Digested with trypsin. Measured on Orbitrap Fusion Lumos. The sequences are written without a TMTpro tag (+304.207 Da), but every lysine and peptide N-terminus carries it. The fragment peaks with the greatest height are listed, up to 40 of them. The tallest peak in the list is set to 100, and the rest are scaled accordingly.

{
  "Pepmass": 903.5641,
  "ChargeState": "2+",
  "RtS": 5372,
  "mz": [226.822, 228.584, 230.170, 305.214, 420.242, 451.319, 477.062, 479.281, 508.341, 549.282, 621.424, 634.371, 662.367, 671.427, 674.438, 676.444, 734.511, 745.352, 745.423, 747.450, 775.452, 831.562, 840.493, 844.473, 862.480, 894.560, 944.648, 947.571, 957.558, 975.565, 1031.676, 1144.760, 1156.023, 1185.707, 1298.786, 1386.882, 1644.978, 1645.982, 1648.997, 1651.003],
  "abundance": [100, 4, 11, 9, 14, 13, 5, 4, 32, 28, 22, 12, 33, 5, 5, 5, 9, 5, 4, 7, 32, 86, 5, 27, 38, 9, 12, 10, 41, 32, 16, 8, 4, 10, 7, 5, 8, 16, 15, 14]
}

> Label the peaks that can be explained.
451.319 is y1 +K, 508.341 is y2 +G, 621.424 is y3 +L, 734.511 is y4 +L, 831.562 is y5 +P, 944.648 is y6 +L, 1031.676 is y7 +S, 1144.760 is y8 +L, 1386.882 is y10 +EI, 420.242 is b1 +D, 549.282 is b2 +E, 662.367 is b3 +I, 775.452 is b4 +L, 862.480 is b5 +S, 975.565 is b6 +L, 1185.707 is b8 +PL, 1298.786 is b9 +L, 844.473 is b5-H2O, 957.558 is b6-H2O, 634.371 is a3, 947.571 is a6, 894.560 is parent-H2O++, 305.214 is intact tag

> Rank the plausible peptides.
1. DEILSLPLLGK (99%)

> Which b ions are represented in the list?
b1, b2, b3, b4, b5, b6, b8 and b9.

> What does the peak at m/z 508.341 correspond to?
The signal at m/z 508.341 is annotated y2: the last 2 residues (GK), charge 1+.